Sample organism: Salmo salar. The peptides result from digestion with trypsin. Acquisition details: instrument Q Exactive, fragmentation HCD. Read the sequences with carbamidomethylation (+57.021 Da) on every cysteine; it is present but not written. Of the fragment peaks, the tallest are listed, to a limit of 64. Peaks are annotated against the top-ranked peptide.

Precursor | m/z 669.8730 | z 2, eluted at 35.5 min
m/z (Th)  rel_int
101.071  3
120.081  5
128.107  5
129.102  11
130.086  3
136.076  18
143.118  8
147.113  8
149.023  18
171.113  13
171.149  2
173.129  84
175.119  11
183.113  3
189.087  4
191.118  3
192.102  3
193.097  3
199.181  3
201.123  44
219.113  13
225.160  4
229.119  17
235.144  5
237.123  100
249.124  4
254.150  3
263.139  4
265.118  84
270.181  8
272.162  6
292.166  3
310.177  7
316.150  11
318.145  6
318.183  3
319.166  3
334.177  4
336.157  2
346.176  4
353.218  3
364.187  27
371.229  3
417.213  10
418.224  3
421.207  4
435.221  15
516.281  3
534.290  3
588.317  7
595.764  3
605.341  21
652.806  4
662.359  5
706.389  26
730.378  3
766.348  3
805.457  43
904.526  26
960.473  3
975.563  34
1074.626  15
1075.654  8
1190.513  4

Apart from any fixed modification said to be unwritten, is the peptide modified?
No modification to report.

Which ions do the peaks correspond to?
175.119 → y1 +R
605.341 → y5
706.389 → y6 +T
805.457 → y7 +V
904.526 → y8 +V
975.563 → y9 +A
1074.626 → y10 +V
265.118 → b2 +TY
364.187 → b3 +V
435.221 → b4 +A
534.290 → b5 +V
588.317 → y5-NH3
346.176 → b3-H2O
417.213 → b4-H2O
516.281 → b5-H2O
237.123 → a2
143.118 → int VA-CO
171.113 → int VA
173.129 → int VT-CO
183.113 → int VT-H2O
201.123 → int VT
235.144 → int YV-CO
263.139 → int YV
270.181 → int VAV
318.145 → int PYG
334.177 → int YVA
371.229 → int AVVT
136.076 → imm Y

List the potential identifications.
TYVAVVTPYGIR (confidence 99%)

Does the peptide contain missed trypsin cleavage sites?
No, none.

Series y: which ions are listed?
y1, y5, y6, y7, y8, y9 and y10.

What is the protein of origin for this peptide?
protein-glutamine gamma-glutamyltransferase (LOC106577836, A0A1S3N872), residues 168 to 179 (other genes whose proteins hold it: 1).